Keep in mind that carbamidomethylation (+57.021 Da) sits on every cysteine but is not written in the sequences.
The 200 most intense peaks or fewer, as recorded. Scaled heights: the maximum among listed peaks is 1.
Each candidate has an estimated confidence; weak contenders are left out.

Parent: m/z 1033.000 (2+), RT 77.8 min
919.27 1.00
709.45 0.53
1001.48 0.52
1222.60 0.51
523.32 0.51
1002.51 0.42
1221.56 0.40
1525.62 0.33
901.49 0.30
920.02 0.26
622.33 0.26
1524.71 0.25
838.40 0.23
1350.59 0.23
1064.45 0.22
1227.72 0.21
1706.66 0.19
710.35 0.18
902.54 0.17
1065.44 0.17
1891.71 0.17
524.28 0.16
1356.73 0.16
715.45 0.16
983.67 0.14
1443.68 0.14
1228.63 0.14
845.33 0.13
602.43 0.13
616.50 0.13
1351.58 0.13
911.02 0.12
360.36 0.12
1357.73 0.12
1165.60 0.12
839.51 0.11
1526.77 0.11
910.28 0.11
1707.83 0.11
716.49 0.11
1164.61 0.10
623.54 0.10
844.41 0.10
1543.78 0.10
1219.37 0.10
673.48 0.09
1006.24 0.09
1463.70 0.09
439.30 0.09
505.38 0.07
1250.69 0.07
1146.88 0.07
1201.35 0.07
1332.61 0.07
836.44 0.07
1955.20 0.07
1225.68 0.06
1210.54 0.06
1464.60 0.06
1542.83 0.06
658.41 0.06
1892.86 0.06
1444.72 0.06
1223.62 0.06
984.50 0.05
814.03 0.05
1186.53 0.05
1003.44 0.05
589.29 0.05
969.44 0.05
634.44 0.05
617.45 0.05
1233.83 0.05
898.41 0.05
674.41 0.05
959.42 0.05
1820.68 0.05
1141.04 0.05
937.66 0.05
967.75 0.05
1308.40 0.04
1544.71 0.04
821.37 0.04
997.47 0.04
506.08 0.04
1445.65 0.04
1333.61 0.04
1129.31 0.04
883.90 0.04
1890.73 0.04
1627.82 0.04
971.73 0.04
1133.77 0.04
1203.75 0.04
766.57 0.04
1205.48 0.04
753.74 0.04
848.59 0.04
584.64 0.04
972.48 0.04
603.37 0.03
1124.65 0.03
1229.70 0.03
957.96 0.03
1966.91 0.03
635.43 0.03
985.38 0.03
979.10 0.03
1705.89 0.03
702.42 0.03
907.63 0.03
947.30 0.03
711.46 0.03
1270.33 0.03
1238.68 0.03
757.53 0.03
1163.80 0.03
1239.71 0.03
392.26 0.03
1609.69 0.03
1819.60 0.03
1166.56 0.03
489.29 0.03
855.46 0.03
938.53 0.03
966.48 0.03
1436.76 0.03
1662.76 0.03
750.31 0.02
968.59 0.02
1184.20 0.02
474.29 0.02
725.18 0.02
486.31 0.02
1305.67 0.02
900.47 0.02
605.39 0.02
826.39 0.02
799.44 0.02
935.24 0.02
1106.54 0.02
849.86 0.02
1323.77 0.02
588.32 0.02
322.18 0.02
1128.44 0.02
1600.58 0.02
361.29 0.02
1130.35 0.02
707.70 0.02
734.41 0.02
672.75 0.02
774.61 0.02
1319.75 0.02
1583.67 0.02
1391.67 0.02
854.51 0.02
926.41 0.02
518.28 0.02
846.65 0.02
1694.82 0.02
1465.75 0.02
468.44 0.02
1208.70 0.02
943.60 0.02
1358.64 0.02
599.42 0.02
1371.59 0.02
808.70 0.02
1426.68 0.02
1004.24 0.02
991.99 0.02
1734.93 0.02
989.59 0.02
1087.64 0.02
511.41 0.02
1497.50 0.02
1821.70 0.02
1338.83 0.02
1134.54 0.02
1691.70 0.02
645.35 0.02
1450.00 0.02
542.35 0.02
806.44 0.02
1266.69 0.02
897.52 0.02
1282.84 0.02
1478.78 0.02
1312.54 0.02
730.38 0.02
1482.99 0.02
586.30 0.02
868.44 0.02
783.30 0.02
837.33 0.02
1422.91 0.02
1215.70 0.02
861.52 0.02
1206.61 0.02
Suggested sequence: (+42.01)-SVPIYLEGYYESVYNAR (0.99)
Modified residues: acetylation on the N-terminus
Elemental formula: C96H137N21O30
Theoretical neutral mass: 2063.9840 Da
Matched intensity: 51%
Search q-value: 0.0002
Protein: Putative retrotransposon hot spot (RHS) protein (C4B63_37g419, A0A2V2V7Y4)
Measured neutral mass: 2063.985 Da
Order taken from the database: S1-V2, P3-I4, N15-R17
Peak labels: 919.27 y15^2, 709.45 y6, 1001.48 y8, 523.32 y4, 1002.51 y8 M+1, 1221.56 y10, 901.49 b8, 622.33 y5, 1524.71 b13-18, 838.40 y7, 1350.59 y11, 1064.45 b9, 1227.72 b10, 710.35 y6 M+1, 902.54 b8 M+1, 1065.44 b9 M+1, 524.28 y4 M+1, 1356.73 b11, 715.45 b6, 1443.68 b12, 1228.63 b10 M+1, 602.43 b5, 1351.58 y11 M+1, 360.36 y3, 1357.73 b11 M+1, 839.51 y7 M+1, 1164.61 y9, 844.41 b7, 1463.70 y12, 439.30 b4, 1332.61 y11-18, 1464.60 y12 M+1, 1542.83 b13, 1444.72 b12 M+1, 821.37 y7-17, 603.37 b5 M+1, 1705.89 b14, 1609.69 y13-17, 826.39 b7-18, 361.29 y3 M+1

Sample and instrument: The sample was taken from Trypanosoma cruzi Dm28c. Experimental condition: strain: Dm28c; genotype: wild type. The proteins underwent trypsin digestion. Acquired on LTQ Orbitrap XL ETD. Fragment m/z values are accurate only to about 0.5.